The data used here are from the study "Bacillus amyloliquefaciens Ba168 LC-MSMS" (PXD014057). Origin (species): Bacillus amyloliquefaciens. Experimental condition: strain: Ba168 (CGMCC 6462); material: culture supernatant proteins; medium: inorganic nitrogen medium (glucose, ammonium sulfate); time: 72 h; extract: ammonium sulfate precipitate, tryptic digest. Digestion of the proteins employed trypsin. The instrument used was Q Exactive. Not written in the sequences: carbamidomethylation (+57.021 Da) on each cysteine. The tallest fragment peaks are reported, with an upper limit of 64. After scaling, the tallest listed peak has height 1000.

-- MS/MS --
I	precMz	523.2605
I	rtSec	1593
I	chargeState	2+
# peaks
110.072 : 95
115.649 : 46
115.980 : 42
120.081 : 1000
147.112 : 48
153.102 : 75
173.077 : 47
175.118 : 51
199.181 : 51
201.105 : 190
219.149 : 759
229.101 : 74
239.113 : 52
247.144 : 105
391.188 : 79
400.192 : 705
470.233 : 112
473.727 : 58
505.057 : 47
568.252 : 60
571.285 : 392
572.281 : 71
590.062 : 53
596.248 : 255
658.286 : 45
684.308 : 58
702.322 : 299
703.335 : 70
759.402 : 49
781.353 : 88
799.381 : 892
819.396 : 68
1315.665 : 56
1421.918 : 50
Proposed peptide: VFPMTHEGK
Match confidence: firm, 99%
Bond coverage: 6 of 8
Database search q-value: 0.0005
Neutral mass: 1044.506 Da
Annotation:
110.07  imm H
120.08  imm F
147.11  y1
201.11  int(PM-CO)
219.15  a2
229.10  int(PM)
239.11  int(TH)
247.14  b2
391.19  y7-H2O²⁺
400.19  y7²⁺
470.23  y4
473.73  y8²⁺
571.29  y5
596.25  int(PMTHE)
684.31  y6-H2O
702.32  y6
781.35  y7-H2O
799.38  y7